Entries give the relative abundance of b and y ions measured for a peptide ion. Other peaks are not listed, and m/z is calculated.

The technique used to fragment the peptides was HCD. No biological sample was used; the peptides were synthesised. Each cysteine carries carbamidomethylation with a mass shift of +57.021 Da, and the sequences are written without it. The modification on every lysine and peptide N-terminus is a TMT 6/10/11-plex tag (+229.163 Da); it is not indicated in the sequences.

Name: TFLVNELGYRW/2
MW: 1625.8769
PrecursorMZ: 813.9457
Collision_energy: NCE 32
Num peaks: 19
205.097 80 y1
331.218 819 b1
361.198 90 y2
478.286 519 b2
581.283 170 y4
591.370 599 b3
690.439 470 b4
694.367 669 y5
711.901 999 b10++
804.482 270 b5
823.410 110 y6
933.524 549 b6
937.453 280 y7
1036.521 220 y8
1046.608 180 b7
1103.630 180 b8
1149.605 180 y9
1266.693 60 b9
1296.674 200 y10

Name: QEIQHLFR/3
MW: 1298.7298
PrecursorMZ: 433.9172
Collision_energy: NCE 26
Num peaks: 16
175.119 110 y1
286.669 420 y4++
322.187 270 y2
350.698 30 y5++
358.229 130 b1
407.240 80 y6++
433.240 400 b5++
435.271 709 y3
487.271 929 b2
489.782 90 b6++
563.316 10 b7++
572.330 999 y4
600.355 579 b3
700.389 240 y5
728.414 519 b4
813.473 10 y6

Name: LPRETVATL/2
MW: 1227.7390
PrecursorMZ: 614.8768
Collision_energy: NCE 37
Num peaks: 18
132.102 300 y1
233.150 979 y2
304.187 70 y3
343.254 999 b1
363.229 270 b4++
413.753 380 b5++
440.307 40 b2
463.287 430 b6++
498.806 929 b7++
549.329 759 b8++
596.408 40 b3
725.451 20 b4
789.446 20 y7
826.498 50 b5
886.499 659 y8
925.567 120 b6
996.604 170 b7
1097.652 40 b8

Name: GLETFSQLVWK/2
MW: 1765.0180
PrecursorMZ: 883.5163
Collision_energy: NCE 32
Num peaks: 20
287.192 130 b1
376.276 629 y1
400.276 210 b2
529.318 410 b3
562.355 999 y2
630.366 250 b4
661.423 380 y3
774.508 220 y4
777.434 260 b5
864.466 170 b6
902.566 140 y5
989.598 260 y6
992.525 370 b7
1105.609 490 b8
1136.667 150 y7
1204.677 599 b9
1237.714 210 y8
1366.757 120 y9
1390.757 120 b10
1479.841 40 y10

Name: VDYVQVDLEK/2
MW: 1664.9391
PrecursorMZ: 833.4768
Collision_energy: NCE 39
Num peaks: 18
329.239 260 b1
376.276 450 y1
444.266 999 b2
505.318 170 y2
607.329 420 b3
618.402 490 y3
706.397 320 b4
733.429 220 y4
832.498 140 y5
834.456 649 b5
933.524 110 b6
960.556 120 y6
1048.551 250 b7
1059.625 70 y7
1161.635 50 b8
1222.688 80 y8
1290.678 30 b9
1337.715 40 y9